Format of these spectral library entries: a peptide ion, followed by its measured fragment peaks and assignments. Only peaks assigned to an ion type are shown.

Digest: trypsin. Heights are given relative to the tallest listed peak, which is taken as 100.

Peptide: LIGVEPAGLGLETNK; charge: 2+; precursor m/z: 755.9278
129.102 [41%](y1-H2O)  141.102 [2%](PA-CO internal)  143.117 [2%](IG-CO internal)  147.113 [3%](y1)  157.097 [33%](GV internal)  169.098 [2%](PA internal)
171.113 [3%](IG internal)  199.180 [100%](a2)  226.118 [7%](PAG internal)  227.175 [45%](b2)  229.119 [2%](VE internal)  243.134 [3%](LE internal)
244.129 [2%](y2-NH3)  261.156 [3%](y2)  270.181 [8%](IGV internal)  284.197 [48%](b3)  286.139 [18%](GVE internal)  355.271 [24%](a4)
362.205 [12%](y3)  383.264 [10%](b4)  399.224 [18%](IGVE internal)  413.241 [8%](LGLE internal)  473.237 [3%](y4-H2O)  484.311 [7%](a5)
491.247 [7%](y4)  509.310 [3%](PAGLGL internal)  512.311 [3%](b5)  604.322 [3%](y5)  661.348 [21%](y6)  774.434 [3%](y7)
831.462 [22%](y8)  902.489 [9%](y9)  981.522 [9%](y10-H2O)  982.514 [4%](y10-NH3)  999.544 [94%](y10)  1110.572 [13%](y11-H2O)
1111.562 [6%](y11-NH3)  1128.595 [27%](y11)  1227.644 [3%](y12)  1284.686 [24%](y13)
How sure: 99%

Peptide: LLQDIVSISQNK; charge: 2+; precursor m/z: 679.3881
101.071 [74%](immonium Q)  129.102 [100%](y1-H2O)  130.086 [34%](y1-NH3)  147.113 [33%](y1)  199.181 [76%](a2)  227.176 [34%](b2)
261.155 [21%](y2)  288.159 [6%](SIS internal)  328.189 [5%](DIV internal)  329.180 [6%](ISQ internal)  357.177 [21%](LQD internal)  372.186 [6%](y3-NH3)
470.259 [21%](b4)  476.244 [35%](y4)  676.360 [53%](y6)  775.435 [42%](y7)  888.497 [8%](y8)  1003.534 [29%](y9)
1114.564 [7%](y10-NH3)  1131.585 [7%](y10)
How sure: 99%

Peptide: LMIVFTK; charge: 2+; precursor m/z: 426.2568
72.081 [7%](immonium V)  84.081 [7%](immonium K-NH3)  86.096 [100%](immonium L/I)  104.053 [6%](immonium M)  120.081 [7%](immonium F)  129.102 [10%](y1-H2O)
130.086 [3%](y1-NH3)  147.113 [8%](y1)  185.165 [5%](IV-CO internal)  213.160 [6%](IV internal)  217.137 [27%](a2)  230.149 [1%](y2-H2O)
245.132 [10%](b2)  248.160 [14%](y2)  249.123 [3%](FT internal)  377.220 [2%](y3-H2O)  395.228 [10%](y3)  494.299 [6%](y4)
607.381 [10%](y5)  738.426 [1%](y6)
How sure: 99%